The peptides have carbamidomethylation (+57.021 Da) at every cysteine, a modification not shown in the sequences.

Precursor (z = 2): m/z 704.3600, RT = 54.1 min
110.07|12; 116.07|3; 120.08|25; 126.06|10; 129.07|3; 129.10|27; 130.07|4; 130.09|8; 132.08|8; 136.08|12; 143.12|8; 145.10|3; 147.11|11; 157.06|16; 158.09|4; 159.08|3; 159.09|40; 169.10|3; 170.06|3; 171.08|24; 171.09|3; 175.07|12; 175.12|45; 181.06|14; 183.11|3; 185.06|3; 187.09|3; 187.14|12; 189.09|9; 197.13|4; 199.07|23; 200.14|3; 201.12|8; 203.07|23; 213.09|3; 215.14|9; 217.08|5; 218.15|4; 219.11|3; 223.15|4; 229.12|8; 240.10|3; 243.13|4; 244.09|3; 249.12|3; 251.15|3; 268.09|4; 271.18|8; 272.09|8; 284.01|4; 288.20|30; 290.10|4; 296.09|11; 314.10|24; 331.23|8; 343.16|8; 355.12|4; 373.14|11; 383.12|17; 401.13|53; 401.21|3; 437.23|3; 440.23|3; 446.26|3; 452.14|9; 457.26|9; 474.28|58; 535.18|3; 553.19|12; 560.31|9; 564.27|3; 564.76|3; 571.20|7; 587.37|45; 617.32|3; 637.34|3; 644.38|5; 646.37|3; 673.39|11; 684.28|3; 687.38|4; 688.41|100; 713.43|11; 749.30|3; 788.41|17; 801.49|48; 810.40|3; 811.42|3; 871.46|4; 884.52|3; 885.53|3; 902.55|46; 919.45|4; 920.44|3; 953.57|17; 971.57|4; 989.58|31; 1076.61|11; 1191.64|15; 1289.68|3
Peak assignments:
y1	175.12
y2	288.20
y3	474.28
y4	587.37
y5	688.41
y6	801.49
y7	902.55
y8	989.58
y9	1076.61
y10	1191.64
b2	217.08
y1-NH3	158.09
y2-NH3	271.18
y3-NH3	457.26
y8-H2O	971.57
b2-H2O	199.07
b3-H2O	314.10
b4-H2O	401.13
a2	189.09
internal SS-H2O	157.06
internal SS	175.07
internal SD-H2O	185.06
internal TL-CO	187.14
internal TL-H2O	197.13
internal SD	203.07
internal TL	215.14
internal SDS-H2O	272.09
internal SDS	290.10
internal TLW	401.21
imm W	159.09
Proposed peptides:
- ESDSSTLTLWLR [99%]
Modifications: none
Precursor error: +0.9 ppm
Intensity explained: 60%
Observed mass: 1406.705 Da

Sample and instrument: The biological material was derived from Homo sapiens. Fragmentation: HCD.